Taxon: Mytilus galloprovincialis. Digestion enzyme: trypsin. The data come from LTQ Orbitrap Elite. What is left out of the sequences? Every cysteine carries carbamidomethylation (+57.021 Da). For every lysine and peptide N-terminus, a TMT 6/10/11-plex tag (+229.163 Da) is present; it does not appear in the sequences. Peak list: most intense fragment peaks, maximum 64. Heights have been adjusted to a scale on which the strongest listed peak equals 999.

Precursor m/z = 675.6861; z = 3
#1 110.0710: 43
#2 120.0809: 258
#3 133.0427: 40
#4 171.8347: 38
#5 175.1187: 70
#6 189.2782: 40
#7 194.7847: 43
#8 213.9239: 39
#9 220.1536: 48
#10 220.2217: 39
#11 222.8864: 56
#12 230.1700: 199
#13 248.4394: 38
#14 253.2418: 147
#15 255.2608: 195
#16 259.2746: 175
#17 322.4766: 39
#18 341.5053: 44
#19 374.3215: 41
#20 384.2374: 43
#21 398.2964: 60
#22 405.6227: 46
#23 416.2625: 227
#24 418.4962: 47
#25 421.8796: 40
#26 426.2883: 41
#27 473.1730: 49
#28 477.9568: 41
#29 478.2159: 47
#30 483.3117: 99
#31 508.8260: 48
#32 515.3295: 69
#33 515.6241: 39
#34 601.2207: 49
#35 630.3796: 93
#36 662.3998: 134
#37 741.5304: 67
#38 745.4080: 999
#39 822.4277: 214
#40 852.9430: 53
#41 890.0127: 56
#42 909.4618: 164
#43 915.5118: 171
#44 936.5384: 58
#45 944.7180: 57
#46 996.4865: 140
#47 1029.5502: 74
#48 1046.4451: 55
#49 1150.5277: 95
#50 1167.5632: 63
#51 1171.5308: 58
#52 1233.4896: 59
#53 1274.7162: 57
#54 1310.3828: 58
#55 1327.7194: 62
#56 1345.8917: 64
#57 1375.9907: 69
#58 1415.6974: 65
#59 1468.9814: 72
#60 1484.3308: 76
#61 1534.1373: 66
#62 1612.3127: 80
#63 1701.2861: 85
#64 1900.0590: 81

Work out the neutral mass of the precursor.
By the relation M = (m/z − 1.00728) × 3, M is 2024.036 Da.

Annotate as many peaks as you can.
immonium F 120.0809
immonium C(cam) 133.0427
y1 175.1187
intact tag 230.1700
a2 398.2964
y4 416.2625
b2 426.2883
b3 483.3117
y5 515.3295
b4 630.3796
y6 662.3998
b5 745.4080
y7 822.4277
y8 909.4618
b7 915.5118
y9 996.4865
b8 1029.5502
y11-NH3 1150.5277
y11 1167.5632

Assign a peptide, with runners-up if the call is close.
- PVGFDIGNSSCFVAVAR (99%)